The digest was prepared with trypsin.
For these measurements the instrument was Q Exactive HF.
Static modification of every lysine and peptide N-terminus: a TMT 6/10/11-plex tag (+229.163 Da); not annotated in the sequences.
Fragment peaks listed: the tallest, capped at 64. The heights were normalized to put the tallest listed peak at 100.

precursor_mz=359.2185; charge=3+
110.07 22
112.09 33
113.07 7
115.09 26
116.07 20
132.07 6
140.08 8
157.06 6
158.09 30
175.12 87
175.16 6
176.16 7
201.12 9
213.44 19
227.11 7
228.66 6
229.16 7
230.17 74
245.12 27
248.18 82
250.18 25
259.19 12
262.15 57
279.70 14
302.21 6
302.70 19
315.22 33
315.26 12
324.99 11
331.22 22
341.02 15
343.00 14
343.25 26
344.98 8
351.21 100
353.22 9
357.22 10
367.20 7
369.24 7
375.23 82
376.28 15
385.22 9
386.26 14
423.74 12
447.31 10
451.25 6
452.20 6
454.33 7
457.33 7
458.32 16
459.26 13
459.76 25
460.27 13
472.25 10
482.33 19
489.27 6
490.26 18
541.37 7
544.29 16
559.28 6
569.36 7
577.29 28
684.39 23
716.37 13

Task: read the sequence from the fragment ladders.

The precursor appears at m/z 359.2185 with charge 3+; its neutral mass is 1074.634 Da.

Start at 19.018 (water plus a proton) and follow the y series from the C-terminus:
y1 175.12: +156.10 = R
y2 262.15: +87.03 = S
y3 375.23: +113.08 = L/I
y4 490.26: +115.03 = D
y5 577.29: +87.03 = S
Spacing between the final y ion and MH+: 498.35 = maybe L/I + R, after taking off the terminal +229.16; order not shown

So far the sequence reads <498.35>SDLSR, with masses in place of the unread parts. L stands for leucine or isoleucine, which have the same mass.

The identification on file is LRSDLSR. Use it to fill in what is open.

498.35: [TMT6plex]-LR, 498.348 by calculation
The peptide's calculated mass is 1074.635 Da.

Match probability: 0.99
Peak annotations: y1 = 175.12, y2 = 262.15, y3 = 375.23, y4 = 490.26, y5 = 577.29, y6^2+ = 367.20, b1 = 343.25, b2^2+ = 250.18, b4^2+ = 351.21, y1-17 = 158.09, y2-17 = 245.12, y3-18 = 357.22, y4-18 = 472.25, y5-18 = 559.28, y6-17 = 716.37, b2-17 = 482.33, b3-17 = 569.36, b4-17 = 684.39, a1 = 315.26, prec-18^3+ = 353.22, internal LS = 201.12, Imm-R-17 = 112.09, whole tag = 230.17